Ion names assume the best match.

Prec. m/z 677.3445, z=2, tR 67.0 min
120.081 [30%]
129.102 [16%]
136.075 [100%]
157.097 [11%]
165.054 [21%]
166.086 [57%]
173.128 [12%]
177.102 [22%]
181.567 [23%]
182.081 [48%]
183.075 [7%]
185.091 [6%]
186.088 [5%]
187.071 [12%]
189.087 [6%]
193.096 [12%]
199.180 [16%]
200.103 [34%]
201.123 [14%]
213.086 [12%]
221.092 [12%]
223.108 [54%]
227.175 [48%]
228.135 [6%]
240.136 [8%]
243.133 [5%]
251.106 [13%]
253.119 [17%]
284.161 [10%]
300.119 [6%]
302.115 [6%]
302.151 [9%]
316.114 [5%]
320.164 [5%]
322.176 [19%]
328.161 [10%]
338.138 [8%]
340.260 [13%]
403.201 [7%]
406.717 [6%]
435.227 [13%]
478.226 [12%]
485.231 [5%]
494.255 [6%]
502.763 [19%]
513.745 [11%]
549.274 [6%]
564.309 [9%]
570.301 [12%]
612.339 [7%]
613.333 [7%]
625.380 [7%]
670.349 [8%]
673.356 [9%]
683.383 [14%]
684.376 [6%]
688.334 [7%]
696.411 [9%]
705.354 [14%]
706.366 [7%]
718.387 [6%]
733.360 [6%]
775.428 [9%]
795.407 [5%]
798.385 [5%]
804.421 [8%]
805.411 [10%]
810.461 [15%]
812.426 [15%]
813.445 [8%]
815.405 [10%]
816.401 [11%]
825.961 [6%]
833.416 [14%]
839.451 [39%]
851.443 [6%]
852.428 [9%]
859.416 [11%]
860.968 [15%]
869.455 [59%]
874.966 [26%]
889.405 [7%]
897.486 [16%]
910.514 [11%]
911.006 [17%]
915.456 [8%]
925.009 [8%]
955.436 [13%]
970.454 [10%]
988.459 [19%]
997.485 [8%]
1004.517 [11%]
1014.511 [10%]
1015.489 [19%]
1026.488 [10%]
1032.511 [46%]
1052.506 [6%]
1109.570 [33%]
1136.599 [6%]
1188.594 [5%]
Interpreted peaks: y1 +F (166.086), y2 +G (223.108), y3 +V (322.176), b2 +AQ (200.103), b3 +Q (328.161), b5 +KN (570.301), b6 +L (683.383), b7 +E (812.426), b7²⁺ (406.717), b8 +G (869.455), b8²⁺ (435.227), b9 +Y (1032.511), b11 +VG (1188.594), b2-NH3 (183.075), b8-H2O (851.443), b8-NH3 (852.428), b9-NH3 (1015.489), a9 (1004.517), F immonium (120.081), Y immonium (136.075)
Best hit: AQQKNLEGYVGF
Estimated confidence: almost certain, 99%
Molecular formula: C61H92N16O19; Precursor error: +1.5 ppm; Matched intensity: 36%; Backbone bonds with an ion: 9 of 11; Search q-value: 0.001; Organism: Homo sapiens; Peptide ends: one end was not made by the enzyme; Residues whose order the peaks leave open: A1-Q2, K4-N5

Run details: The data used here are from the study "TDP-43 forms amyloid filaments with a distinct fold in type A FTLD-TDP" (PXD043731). The biological material was derived from Homo sapiens. The protein sample was treated with chymotrypsin for digestion. Fragment spectra were generated by HCD and measured on Orbitrap Eclipse.